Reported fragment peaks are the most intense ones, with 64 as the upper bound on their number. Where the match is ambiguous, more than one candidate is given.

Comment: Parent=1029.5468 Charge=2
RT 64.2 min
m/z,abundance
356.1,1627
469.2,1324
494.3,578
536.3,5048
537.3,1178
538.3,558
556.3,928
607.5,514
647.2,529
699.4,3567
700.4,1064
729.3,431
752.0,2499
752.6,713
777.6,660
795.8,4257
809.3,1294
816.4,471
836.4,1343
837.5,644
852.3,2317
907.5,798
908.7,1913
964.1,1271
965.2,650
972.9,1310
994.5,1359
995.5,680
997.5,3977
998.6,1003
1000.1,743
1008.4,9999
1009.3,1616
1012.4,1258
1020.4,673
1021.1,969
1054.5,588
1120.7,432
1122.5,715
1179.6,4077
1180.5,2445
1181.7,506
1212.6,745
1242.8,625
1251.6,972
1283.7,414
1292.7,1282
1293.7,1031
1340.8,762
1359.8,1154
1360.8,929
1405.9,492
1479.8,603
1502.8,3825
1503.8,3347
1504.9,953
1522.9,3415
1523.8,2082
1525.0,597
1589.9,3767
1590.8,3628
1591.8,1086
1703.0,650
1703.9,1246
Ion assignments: {"356.1": "b3", "469.2": "b4", "536.3": "y4", "537.3": "y4 iso1", "556.3": "b5", "699.4": "y5", "700.4": "y5 iso1", "752.0": "y13++", "795.8": "y14++", "836.4": "y6", "837.5": "y6 iso1", "907.5": "y7", "908.7": "y16++", "972.9": "y17++", "994.5": "y8", "995.5": "y8 iso1", "1122.5": "y9", "1179.6": "y10", "1180.5": "y10 iso1", "1292.7": "y11", "1293.7": "y11 iso1", "1359.8": "b13", "1360.8": "b13 iso1", "1405.9": "y12", "1502.8": "y13", "1503.8": "y13 iso1", "1522.9": "b14", "1523.8": "b14 iso1", "1589.9": "y14", "1590.8": "y14 iso1", "1703.9": "b16-NH3"}
Candidate sequences:
- [+43.0058]-AQIISPLLGQSAHYPTYR, 85%
PTMs: carbamylation on the N-terminus | Precursor error: +4.7 ppm | Backbone bonds with an ion: 14 of 17 | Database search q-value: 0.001 | Precursor neutral mass: 2057.079 Da | Order taken from the database: P15-R18

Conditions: The sample was sourced from Acidithiobacillus caldus. Sample conditions: strain: DSM 8584; genome: GCF_000175575.2; setting: axenic continuous culture, 38 °C; medium: Mackintosh basal salt medium with 5 mM potassium tetrathionate, pH 2.0. The protease here was trypsin. The instrument was LTQ Orbitrap Elite, and the fragmentation method was CID. Fragment m/z values are accurate only to about 0.5.